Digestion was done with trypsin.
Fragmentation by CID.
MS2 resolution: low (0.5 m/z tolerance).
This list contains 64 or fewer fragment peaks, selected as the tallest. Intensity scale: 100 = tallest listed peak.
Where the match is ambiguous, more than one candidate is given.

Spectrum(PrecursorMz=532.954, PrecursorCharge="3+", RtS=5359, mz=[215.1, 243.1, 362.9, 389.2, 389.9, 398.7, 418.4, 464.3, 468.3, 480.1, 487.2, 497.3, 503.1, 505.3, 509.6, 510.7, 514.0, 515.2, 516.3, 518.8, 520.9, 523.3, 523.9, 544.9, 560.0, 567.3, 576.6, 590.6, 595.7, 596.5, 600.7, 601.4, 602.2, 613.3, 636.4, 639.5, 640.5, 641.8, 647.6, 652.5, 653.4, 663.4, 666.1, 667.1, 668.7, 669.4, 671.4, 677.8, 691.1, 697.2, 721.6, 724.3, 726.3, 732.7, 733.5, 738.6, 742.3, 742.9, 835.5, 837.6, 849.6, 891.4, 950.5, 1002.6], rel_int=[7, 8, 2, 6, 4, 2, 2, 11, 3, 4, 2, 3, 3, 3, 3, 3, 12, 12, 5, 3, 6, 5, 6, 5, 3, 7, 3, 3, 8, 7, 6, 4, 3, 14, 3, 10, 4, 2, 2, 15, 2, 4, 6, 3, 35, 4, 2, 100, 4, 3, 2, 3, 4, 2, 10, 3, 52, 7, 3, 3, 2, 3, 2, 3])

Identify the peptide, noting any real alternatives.
IEESK[+8.0142]FEFDPLVK[+8.0142]
Conf.: 99%

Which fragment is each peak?
y4 (464.3), y6 (726.3), y8 (1002.6), y10^2 (613.3), y11^2 (677.8), b2 (243.1), y11-H2O^2 (668.7), y12-H2O^2 (733.5), a2 (215.1), b6 or y12^2 (742.3)

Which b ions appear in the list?
b2.